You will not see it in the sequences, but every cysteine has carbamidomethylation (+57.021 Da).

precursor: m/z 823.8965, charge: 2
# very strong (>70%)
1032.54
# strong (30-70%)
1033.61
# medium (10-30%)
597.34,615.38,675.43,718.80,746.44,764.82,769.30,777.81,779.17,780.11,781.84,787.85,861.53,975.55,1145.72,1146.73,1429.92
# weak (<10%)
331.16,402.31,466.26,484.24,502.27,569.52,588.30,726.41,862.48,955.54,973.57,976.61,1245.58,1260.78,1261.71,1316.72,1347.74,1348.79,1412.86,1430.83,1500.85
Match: GLESDIGNDASDAAIAK (99%)
PTMs: none
Chemical formula: C67H111N19O29
Error: -0.6 ppm
Intensity explained: 68%
Bond coverage: 12 of 16
Stretches of unproven order: G1-E3, D12-A13, I15-A16
Assignments: 331.16 y3, 402.31 y4, 484.24 b5-18, 502.27 b5, 588.30 y6, 597.34 b6-18, 615.38 b6, 675.43 y7, 746.44 y8, 861.53 y9, 862.48 y9 M+1, 955.54 b10-17, 975.55 y10, 976.61 y10 M+1, 1032.54 y11, 1033.61 y11 M+1, 1145.72 y12, 1146.73 y12 M+1, 1245.58 b13, 1260.78 y13, 1261.71 y13 M+1, 1316.72 b14, 1347.74 y14, 1348.79 y14 M+1, 1500.85 b16

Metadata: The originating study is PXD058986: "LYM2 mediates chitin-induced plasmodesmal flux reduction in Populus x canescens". Sample species: Populus tremula x Populus alba. The sample: strain: INRA 717-1B4; material: leaf; extract: chitin bead affinity pull-down, SDS-PAGE gel slice in-gel tryptic digest. Proteins were digested with trypsin. Instrument = LTQ Orbitrap Velos. Fragment masses are of low resolution, good to about 0.5 m/z.